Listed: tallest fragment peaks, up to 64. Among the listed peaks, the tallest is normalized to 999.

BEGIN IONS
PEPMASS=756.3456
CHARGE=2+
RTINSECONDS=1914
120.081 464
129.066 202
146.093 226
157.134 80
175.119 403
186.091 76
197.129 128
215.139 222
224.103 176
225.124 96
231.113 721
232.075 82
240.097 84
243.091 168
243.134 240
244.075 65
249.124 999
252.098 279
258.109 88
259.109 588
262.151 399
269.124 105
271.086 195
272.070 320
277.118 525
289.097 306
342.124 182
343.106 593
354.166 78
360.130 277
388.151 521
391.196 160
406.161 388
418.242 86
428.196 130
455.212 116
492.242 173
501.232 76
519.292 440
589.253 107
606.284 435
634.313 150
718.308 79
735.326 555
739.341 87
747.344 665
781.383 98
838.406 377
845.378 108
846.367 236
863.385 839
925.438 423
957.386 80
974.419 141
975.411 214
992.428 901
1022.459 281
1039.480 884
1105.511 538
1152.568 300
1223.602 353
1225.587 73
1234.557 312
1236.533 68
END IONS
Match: QC[Carbamidomethyl]AINSGFDTSGVR [90%]
Mods: carbamidomethylation on C2; Formula: C61H98N20O23S; Precursor error: -4.5 ppm; Bond coverage: 10 of 13; Observed mass: 1510.677 Da; Order not shown by the fragments: Q1-C2, S11-V13
Assigned peaks: 120.08 F immonium | 175.12 y_1 | 271.09 b_2-H2O | 272.07 b_2-NH3 | 289.10 b_2 | 342.12 b_3-H2O | 343.11 b_3-NH3 | 360.13 b_3 | 391.20 y_7(2+) | 418.24 y_4 | 455.21 b_4-H2O | 519.29 y_5 | 634.31 y_6 | 747.34 p-H2O(2+) | 781.38 y_7 | 838.41 y_8 | 925.44 y_9 | 1022.46 y_10-NH3 | 1039.48 y_10 | 1152.57 y_11 | 1223.60 y_12
Probable co-eluting peptide: EFELEQENTESR [z=2] - 262.15 y_2 | 277.12 b_2 | 406.16 b_3 | 492.24 y_4 | 606.28 y_5 | 735.33 y_6 | 863.39 y_7 | 992.43 y_8 | 1105.51 y_9 | 1234.56 y_10

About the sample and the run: Protease for the digest: trypsin. The fragmentation method was HCD.